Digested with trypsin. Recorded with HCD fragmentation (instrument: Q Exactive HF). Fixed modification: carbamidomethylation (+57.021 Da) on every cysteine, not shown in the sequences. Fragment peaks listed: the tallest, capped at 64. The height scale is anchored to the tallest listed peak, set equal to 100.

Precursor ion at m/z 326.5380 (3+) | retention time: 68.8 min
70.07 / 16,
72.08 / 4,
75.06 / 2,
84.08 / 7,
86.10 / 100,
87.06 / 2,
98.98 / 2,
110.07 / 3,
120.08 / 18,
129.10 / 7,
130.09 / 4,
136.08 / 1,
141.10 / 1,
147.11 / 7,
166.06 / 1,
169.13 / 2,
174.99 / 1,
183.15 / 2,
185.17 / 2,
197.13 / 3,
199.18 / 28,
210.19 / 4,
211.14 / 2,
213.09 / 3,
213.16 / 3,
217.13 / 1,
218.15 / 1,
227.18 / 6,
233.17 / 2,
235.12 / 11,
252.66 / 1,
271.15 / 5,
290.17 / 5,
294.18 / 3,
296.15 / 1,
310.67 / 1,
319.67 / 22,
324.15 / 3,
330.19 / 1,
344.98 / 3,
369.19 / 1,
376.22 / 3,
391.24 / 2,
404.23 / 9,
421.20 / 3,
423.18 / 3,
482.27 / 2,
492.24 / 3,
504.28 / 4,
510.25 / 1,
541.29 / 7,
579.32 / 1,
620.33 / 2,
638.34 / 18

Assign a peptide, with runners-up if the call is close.
LLLPHWAK (very strong)

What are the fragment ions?
86.10 imm. L/I; 199.18 a2; 319.67 y5 2+; 638.34 y5; 70.07 imm. P; 235.12 int PH; 404.23 y3; 147.11 y1; 84.08 imm. K-NH3; 129.10 y1-H2O; 541.29 y4; 227.18 b2; 271.15 y4 2+; 130.09 y1-NH3; 376.22 y6 2+; 324.15 int HW; 492.24 int PHWA; 421.20 int PHW; 110.07 imm. H; 211.14 int LP; 183.15 int LP-CO; 218.15 y2; 296.15 int HW-CO

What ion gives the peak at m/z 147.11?
The annotation at m/z 147.11 is y1, which stands for the last residue (K), charge 1+.

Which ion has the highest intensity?
The ion at m/z 86.10 is imm. L/I, corresponding to the immonium ion of leucine or isoleucine.

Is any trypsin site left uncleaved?
None present.